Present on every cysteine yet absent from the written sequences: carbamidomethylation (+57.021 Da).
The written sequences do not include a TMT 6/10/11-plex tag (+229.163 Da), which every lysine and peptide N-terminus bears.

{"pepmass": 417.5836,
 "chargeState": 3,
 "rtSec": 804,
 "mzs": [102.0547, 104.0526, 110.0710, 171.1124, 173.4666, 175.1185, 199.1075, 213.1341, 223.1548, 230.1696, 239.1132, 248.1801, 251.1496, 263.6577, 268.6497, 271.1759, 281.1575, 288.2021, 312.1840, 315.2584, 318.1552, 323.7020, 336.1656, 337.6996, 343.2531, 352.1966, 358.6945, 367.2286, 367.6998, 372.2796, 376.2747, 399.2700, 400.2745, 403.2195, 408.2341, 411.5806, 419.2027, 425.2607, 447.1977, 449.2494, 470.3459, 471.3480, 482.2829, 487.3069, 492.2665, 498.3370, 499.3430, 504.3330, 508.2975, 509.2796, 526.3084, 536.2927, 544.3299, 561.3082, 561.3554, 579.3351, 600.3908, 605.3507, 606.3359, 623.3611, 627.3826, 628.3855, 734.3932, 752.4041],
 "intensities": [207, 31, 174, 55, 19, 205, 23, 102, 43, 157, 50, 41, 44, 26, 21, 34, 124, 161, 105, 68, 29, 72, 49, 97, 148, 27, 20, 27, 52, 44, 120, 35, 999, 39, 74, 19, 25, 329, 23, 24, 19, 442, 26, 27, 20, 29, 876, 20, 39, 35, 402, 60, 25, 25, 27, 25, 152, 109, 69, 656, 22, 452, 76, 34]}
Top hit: LGVEPTHIR - 99%
Mods: only the fixed ones | Chemical formula: C53[13C]4H96N15[15N]O15 | Monoisotopic mass: 1249.7346 Da | Precursor mass error: -4.5 ppm | Protein match: ubiquitinyl hydrolase 1 (CTHT_0061210, G0SF90) | Location: 923-931 | Species: Chaetomium thermophilum | Observed mass: 1249.729 Da
Peak labels:
175.1185 y1
288.2021 y2
425.2607 y3
213.1341 y3++
526.3084 y4
263.6577 y4++
623.3611 y5
312.1840 y5++
752.4041 y6
343.2531 b1
400.2745 b2
499.3430 b3
628.3855 b4
271.1759 y2-NH3
408.2341 y3-NH3
508.2975 y4-H2O
509.2796 y4-NH3
605.3507 y5-H2O
606.3359 y5-NH3
734.3932 y6-H2O
367.6998 y6-H2O++
315.2584 a1
372.2796 a2
471.3480 a3
600.3908 a4
411.5806 precursor-H2O+++
171.1124 internal-PT-CO
199.1075 internal-PT
223.1548 internal-HI-CO
239.1132 internal-TH
251.1496 internal-HI
318.1552 internal-PTH-H2O
336.1656 internal-PTH
352.1966 internal-THI
449.2494 internal-PTHI
102.0547 imm(E)
110.0710 imm(H)
230.1696 tag ion

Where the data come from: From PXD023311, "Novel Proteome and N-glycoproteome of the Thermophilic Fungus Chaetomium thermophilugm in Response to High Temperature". Species: Thermochaetoides thermophila. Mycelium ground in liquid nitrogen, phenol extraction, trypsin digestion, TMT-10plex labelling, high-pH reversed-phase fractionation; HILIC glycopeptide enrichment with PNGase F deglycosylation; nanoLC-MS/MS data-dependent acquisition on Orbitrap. Sample conditions: strain: CGMCC 3.17990; material: mycelium; medium: CCM medium; time: 3 days growth; temperature: 30, 50 and 55 °C mixed in one TMT set; fraction: 8. Proteolytic enzyme: trypsin. The measurements used Q Exactive Plus as the mass spectrometer and HCD for fragmentation.